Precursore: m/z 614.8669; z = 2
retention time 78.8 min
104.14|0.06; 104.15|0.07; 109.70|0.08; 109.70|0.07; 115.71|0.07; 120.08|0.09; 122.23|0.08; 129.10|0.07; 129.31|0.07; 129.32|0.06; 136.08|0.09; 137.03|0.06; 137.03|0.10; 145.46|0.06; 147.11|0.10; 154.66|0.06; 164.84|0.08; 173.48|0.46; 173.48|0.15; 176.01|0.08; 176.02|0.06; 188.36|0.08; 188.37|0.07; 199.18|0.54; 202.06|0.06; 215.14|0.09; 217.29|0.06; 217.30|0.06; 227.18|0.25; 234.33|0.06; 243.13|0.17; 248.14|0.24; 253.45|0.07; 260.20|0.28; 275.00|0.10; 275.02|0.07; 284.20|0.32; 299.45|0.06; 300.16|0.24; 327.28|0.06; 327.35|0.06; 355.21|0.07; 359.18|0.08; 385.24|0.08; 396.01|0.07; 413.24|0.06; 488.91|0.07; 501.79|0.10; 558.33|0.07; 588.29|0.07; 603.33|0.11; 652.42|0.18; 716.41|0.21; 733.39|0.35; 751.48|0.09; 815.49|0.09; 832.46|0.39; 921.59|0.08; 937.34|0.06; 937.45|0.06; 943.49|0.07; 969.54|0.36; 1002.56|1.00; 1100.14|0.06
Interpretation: LIGIVSDRDIK [99%]
Elemental formula: C54H97N15O17 | Monoisotopic mass: 1227.7187 Da | Error: +0.5 ppm | Share of listed intensity explained: 44% | Bonds covered: 7 of 10 | Protein's organism: Nitratidesulfovibrio vulgaris | Order not fixed by the main ion series: S6-D9
Fragment annotation:
1002.56	y9
199.18	a2
832.46	y7
969.54	b9
733.39	y6
284.20	b3
260.20	y2
227.18	b2
501.79	y9++
147.11	y1
129.10	y1-H2O
558.33	y10++
Further peaks fit a co-eluting peptide: LEGLVLAIPM[+15.9949]R (2+), giving b2 243.13, b3 300.16, b4 413.24, y5 603.33, y6 716.41, y7 815.49

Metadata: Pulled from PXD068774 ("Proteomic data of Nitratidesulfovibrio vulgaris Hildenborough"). Material from Nitratidesulfovibrio vulgaris str. Hildenborough was analysed. The sample: strain: Hildenborough DSM 644; material: whole cell pellet; treatment: no sulfamethoxazole; dose: 0 µM; medium: hydrogen, acetate, sulfate; time: day 31, late stationary phase; extract: tryptic digest of crude extract. The sample was digested using trypsin. Which instrument and fragmentation? Orbitrap Fusion and HCD.